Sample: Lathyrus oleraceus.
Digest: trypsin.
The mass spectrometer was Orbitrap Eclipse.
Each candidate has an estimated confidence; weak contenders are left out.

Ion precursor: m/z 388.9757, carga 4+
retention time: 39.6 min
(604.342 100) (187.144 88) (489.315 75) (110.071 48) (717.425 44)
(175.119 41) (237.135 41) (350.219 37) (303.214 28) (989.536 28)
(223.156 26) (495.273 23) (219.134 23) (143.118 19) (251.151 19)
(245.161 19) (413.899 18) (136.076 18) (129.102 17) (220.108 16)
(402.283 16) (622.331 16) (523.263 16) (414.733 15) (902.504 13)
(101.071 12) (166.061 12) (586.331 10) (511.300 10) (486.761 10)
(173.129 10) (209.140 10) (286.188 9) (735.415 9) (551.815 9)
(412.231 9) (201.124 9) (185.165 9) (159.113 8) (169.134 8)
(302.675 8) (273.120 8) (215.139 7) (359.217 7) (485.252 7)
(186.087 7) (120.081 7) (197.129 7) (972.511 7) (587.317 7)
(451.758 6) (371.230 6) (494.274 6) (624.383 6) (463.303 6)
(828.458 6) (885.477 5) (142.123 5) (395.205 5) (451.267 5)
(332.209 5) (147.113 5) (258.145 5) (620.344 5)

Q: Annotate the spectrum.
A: y1 (175.119) | y2 (303.214) | y3 (402.283) | y4 (489.315) | y4++ (245.161) | y5 (604.342) | y5++ (302.675) | y6 (717.425) | y6++ (359.217) | y8 (902.504) | y8++ (451.758) | y9 (989.536) | y9++ (495.273) | y10++ (551.815) | y11++ (620.344) | y11+++ (413.899) | b2 (215.139) | b4 (451.267) | y2-NH3 (286.188) | y5-H2O (586.331) | y5-NH3 (587.317) | y7-NH3 (828.458) | y7-NH3++ (414.733) | y8-NH3 (885.477) | y9-NH3 (972.511) | y9-NH3++ (486.761) | b2-H2O (197.129) | a2 (187.144) | int(IS-CO) (173.129) | int(GQ) (186.087) | int(IS) (201.124) | int(VH-CO) (209.140) | int(HI-CO) (223.156) | int(VH) (237.135) | int(HI) (251.151) | int(ISG) (258.145) | int(SGQ) (273.120) | int(LVH) (350.219) | int(HISG) (395.205) | int(LVHI) (463.303) | Imm-Q (101.071) | Imm-H (110.071)

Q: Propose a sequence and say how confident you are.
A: TLVHISGQLDSVKR
Reliability: very high, 99%
Also possible: n/a